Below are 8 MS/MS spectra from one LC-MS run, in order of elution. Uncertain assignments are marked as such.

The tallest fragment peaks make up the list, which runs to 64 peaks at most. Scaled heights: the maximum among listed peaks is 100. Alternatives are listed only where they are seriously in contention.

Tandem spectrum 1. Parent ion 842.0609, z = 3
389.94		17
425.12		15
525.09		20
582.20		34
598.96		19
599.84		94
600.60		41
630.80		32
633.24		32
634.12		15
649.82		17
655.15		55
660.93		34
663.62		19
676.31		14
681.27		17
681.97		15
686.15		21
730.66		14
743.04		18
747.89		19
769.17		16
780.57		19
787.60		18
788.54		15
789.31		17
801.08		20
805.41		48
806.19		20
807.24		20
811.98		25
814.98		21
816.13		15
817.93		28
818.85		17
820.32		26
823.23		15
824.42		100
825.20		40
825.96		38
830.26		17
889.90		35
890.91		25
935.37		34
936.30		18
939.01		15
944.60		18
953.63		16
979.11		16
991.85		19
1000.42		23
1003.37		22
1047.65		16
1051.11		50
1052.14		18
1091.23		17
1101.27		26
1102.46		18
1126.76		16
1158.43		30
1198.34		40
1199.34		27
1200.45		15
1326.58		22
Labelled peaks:
ion	m/z
y4	525.09
y9	1101.27
y10 +P	1198.34
y10^2	599.84
y11^2 +Y	681.27
y19^2	1051.11
b12^2	582.20
b13 +Y	1326.58
b13^2	663.62
b19^2	1000.42
y9 iso1	1102.46
y10 iso1	1199.34
Hits:
#1 PLVISHEGASGDYPSC[+57.0215]TDISYQK (80%)
Observed mass: 2523.161 Da

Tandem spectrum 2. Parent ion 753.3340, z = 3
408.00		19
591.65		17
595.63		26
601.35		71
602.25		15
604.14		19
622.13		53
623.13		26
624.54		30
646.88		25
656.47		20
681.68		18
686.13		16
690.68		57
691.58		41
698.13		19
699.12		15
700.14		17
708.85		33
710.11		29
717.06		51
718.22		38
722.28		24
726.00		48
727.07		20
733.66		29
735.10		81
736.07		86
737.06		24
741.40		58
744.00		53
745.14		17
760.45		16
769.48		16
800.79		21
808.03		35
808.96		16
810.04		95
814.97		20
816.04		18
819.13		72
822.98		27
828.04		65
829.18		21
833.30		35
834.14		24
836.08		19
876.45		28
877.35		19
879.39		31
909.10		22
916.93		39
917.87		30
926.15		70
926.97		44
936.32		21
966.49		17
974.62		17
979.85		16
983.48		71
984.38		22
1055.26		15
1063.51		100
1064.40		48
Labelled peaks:
ion	m/z
y3 +DC[+57.0215]N	408.00
y5 +DV	622.13
y7 +SV	808.03
y8 +A	879.39
y9 +S	966.49
y18^2	979.85
b11^2	646.88
b12^2 +S	690.68
b13^2 +A	726.00
b14^2 +S	769.48
b15^2 +V	819.13
b16^2 +D	876.45
b17^2 +V	926.15
b18^2 +D	983.48
b19^2 +C[+57.0215]	1063.51
y5-H2O	604.14
b14-H2O^2	760.45
y5 iso1	623.13
y7 iso1	808.96
Hits:
#1 WLATDKEPYSTSASVDVDC[+57.0215]N (99%)
Mass error: -1.9 ppm; Observed mass: 2256.980 Da

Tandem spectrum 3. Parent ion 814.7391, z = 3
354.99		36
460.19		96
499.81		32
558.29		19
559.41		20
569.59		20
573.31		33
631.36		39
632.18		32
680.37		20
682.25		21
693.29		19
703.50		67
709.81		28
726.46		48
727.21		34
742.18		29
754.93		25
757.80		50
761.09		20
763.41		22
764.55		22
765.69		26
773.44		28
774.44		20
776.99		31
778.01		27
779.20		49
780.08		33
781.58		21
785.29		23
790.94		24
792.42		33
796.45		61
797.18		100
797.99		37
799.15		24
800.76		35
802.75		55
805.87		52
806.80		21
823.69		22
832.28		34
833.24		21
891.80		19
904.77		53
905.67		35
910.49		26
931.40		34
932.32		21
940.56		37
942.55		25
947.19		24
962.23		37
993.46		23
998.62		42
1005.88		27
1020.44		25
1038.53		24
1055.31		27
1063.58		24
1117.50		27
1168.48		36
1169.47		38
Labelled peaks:
ion	m/z
y5	558.29
y9	998.62
y12^2 +KEE	693.29
y15^2 +FNY	904.77
y16^2 +A	940.56
y19^3 +FDE	757.80
y20^3 +G	776.99
b16^2	942.55
Hits:
#1 LGFDEAFNYKEEPDLDAALKR isolated at M+1 (85%)
Observed mass: 2441.195 Da (M+1 peak)

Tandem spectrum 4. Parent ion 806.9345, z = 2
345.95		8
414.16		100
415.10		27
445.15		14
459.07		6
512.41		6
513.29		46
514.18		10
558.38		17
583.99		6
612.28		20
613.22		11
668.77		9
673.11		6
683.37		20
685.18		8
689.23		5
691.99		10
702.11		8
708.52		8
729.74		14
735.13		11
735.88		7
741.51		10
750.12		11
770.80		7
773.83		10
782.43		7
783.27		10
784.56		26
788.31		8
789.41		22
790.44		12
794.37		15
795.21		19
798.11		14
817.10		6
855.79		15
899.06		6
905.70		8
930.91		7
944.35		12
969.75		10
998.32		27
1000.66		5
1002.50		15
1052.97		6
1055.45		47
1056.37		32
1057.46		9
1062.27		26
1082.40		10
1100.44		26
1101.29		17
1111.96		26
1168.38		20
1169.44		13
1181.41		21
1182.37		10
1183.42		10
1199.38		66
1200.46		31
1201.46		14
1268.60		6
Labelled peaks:
ion	m/z
y4	414.16
y5 +V	513.29
y7 +GI	683.37
y10 +N[+0.9840]EQ	1055.45
y13^2 +DVL	691.99
y14^2 +V	741.51
b3 +MVD	345.95
b4 +V	445.15
b6 +LN[+0.9840]	673.11
b10	1100.44
b11 +V	1199.38
y8-NH3	794.37
b10-H2O	1082.40
b11-H2O	1181.41
a12	1268.60
parent-H2O^2	798.11
y4 iso1	415.10
y5 iso1	514.18
y10 iso1	1056.37
b10 iso1	1101.29
b11-H2O iso1	1182.37
b11 iso1	1200.46
Hits:
#1 MVDVLN[+0.9840]EQGIVPGIK (75%)
#2 MVDVLNEQ[+0.9840]GIVPGIK (20%)
Too few site-determining ions to place the modification firmly.
Observed mass: 1611.854 Da

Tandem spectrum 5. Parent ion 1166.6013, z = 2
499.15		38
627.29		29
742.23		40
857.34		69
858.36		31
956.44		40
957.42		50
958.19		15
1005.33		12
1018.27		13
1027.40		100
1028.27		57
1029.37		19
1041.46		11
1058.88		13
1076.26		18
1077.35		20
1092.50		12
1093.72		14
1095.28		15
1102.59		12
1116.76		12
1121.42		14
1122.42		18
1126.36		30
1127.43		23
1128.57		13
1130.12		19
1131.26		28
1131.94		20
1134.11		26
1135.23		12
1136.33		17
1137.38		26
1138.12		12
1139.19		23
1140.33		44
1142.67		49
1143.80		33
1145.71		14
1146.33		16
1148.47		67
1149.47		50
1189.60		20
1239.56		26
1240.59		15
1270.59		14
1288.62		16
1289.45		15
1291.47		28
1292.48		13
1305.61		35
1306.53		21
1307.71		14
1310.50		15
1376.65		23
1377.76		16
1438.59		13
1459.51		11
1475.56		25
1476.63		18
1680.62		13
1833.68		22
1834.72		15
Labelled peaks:
ion	m/z
y4	499.15
y6 +GA	627.29
y7 +N[+0.9840]	742.23
y8 +D	857.34
y9 +V	956.44
y10 +A	1027.40
y11 +V	1126.36
y12 +L	1239.56
y13 +A	1310.50
y14 +Q	1438.59
b11	1305.61
b12 +A	1376.65
b13 +V	1475.56
b17	1833.68
b8-NH3	1005.33
b11-NH3	1288.62
y8 iso1	858.36
y10 iso1	1028.27
y11 iso1	1127.43
y12 iso1	1240.59
b11-NH3 iso1	1289.45
b11 iso1	1306.53
b12 iso1	1377.76
b13 iso1	1476.63
b17 iso1	1834.72
Hits:
#1 FDYILNQQALVAVDN[+0.9840]GAPINR (98%)
Mass error: +0.9 ppm; Observed mass: 2331.188 Da

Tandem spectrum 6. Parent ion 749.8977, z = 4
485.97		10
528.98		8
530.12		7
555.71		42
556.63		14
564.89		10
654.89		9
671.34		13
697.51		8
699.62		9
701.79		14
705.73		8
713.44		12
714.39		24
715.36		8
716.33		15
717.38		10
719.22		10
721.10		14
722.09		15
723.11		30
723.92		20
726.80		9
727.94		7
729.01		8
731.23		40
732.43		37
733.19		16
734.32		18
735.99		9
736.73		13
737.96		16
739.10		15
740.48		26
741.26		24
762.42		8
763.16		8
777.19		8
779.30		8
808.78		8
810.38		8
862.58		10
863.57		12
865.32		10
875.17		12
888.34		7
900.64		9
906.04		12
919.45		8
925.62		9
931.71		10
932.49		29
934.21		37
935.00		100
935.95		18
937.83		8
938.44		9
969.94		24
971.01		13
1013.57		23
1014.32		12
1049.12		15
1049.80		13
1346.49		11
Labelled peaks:
ion	m/z
y7	863.57
y13^2	762.42
y15^2 +SI	862.58
y16^2 +S	906.04
y17^2 +G	934.21
y18^2 +A	969.94
y19^2 +S	1013.57
y20^2 +A	1049.12
b20^2	900.64
b9-H2O	810.38
Hits:
#1 LALSTAIASAASAGSSIVVEEFGDKFTQPK isolated at M+1 (90%)
Observed mass: 2995.562 Da (M+1 peak)

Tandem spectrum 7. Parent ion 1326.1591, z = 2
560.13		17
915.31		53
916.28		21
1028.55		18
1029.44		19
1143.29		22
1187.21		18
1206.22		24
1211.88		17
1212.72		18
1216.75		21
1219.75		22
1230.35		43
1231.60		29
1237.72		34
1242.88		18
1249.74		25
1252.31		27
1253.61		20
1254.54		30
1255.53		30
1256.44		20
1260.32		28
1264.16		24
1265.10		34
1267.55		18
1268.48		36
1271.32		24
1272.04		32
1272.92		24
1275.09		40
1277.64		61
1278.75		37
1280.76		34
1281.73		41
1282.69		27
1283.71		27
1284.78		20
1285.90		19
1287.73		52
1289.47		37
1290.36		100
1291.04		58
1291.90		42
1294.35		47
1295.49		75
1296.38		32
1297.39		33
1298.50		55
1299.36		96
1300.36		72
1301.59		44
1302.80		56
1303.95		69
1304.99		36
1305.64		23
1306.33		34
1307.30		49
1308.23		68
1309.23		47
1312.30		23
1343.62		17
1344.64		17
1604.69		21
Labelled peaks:
ion	m/z
y5	560.13
y9	915.31
y10 +L	1028.55
y11 +D	1143.29
y12 +S	1230.35
y13 +L	1343.62
b12	1307.30
b10-H2O	1029.44
y9 iso1	916.28
y13 iso1	1344.64
Hits:
#1 LSGMEISDLTMELSDLGQGLTQGVR isolated at M+1 (30%)
#2 LSGMEISDLTMELSDIGQGLTQGVR isolated at M+1 (30%)
#3 LSGMEISDLTMELSDLGQGITQGVR isolated at M+1 (30%)
The sequence fits with Ile and with Leu.
Observed mass: 2650.304 Da (M+1 peak)

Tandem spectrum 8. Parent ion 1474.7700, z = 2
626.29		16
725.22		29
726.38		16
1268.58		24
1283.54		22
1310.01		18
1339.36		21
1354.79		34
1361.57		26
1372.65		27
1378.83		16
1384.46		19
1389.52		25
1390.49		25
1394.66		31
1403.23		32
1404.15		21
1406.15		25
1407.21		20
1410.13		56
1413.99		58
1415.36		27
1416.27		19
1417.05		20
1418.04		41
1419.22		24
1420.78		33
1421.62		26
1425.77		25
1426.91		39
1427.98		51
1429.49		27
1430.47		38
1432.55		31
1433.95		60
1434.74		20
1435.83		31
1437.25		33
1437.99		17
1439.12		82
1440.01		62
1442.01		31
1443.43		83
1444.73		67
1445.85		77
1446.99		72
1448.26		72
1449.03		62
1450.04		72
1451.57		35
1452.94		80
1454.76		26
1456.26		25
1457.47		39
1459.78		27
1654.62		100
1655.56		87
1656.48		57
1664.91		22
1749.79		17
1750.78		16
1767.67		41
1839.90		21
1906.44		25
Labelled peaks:
ion	m/z
y15	1654.62
y16 +L	1767.67
b6	626.29
b7 +V	725.22
y16-H2O	1749.79
b14-H2O	1372.65
b7 iso1	726.38
y15 iso1	1655.56
y16-H2O iso1	1750.78
Hits:
#1 VPSWVGVPTSVALPFGAFEEVLSYGPNK isolated at M+1 (30%)
#2 VPSWVGVPTSVALPFGAFEEVLSYGPN[+0.9840]K (10%)
#3 RAVAEVLPHDGARAAAASPSSSPAGRPPPR (5%)
Observed mass: 2947.525 Da (M+1 peak)

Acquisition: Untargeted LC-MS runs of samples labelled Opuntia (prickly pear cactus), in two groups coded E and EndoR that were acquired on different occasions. Digested with trypsin. Fragmented by CID. The fragment scans are low resolution (about ±0.5 m/z).